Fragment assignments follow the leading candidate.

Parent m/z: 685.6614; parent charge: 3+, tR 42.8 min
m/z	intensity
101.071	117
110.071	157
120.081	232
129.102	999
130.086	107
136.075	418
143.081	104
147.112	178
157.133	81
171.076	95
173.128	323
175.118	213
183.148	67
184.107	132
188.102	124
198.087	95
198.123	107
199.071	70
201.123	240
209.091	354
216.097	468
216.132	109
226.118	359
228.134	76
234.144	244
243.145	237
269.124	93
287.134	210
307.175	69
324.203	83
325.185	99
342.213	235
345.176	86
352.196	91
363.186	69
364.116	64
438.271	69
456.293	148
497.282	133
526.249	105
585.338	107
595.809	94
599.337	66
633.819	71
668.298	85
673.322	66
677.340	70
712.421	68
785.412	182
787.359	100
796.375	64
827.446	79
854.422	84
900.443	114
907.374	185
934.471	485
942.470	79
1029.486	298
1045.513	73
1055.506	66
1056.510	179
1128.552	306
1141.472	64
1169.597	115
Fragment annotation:
101.07,imm Q
110.07,imm H
175.12,y_1
188.10,a_2
198.09,b_2-H2O
199.07,b_2-NH3
216.10,b_2
269.12,b_3-H2O
287.13,b_3
325.19,int VQP
342.21,y_3-NH3
364.12,int M(+15.99)SE
456.29,y_4
585.34,y_5
934.47,y_8
1045.51,y_9-NH3
Best hit: NTAIM(+15.99)SEMVQPHDEPAIR
Match confidence: low, 50%
Next best: NTAIMSEM(+15.99)VQPHDEPAIR (very low, 35%)
The peaks do not settle the modification site.
Protein: Nucleosome assembly protein NAP-1 (Nap1, Q24150); Organism: Drosophila melanogaster; Precursor neutral mass: 2053.962 Da

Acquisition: The biological material was derived from Drosophila melanogaster. Digested with trypsin. The fragmentation method was HCD, and the measurements were made on Q Exactive.